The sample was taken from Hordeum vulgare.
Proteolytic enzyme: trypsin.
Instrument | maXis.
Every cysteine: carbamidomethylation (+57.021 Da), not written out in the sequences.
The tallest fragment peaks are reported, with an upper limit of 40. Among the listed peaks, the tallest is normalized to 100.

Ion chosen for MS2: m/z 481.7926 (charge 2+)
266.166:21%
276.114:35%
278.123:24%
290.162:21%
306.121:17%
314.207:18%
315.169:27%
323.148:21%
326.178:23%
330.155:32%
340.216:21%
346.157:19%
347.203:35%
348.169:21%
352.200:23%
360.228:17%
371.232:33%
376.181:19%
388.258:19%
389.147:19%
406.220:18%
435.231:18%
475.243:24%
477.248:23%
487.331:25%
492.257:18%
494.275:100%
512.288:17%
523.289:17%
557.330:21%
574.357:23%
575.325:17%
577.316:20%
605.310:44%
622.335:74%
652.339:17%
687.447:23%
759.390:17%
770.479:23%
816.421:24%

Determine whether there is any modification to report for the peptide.
Yes. What should be reported: oxidation on M2.

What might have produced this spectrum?
KM[Oxidation]LSVQLK (confidence 99%)

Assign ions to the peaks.
b6(2+)	352.20
y3-17	371.23
y3	388.26
y4	487.33
y5-17	557.33
y5	574.36
b5	575.33
y6	687.45
y7-64	770.48

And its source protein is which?
Predicted protein (LOC123452741, F2DXK0), residues 104 to 111.

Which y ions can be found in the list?
y3, y4, y5 and y6.

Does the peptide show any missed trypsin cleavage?
1 left uncut: after K1.

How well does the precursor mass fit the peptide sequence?
From the calculated m/z, 481.7888, an error of +7.9 ppm follows.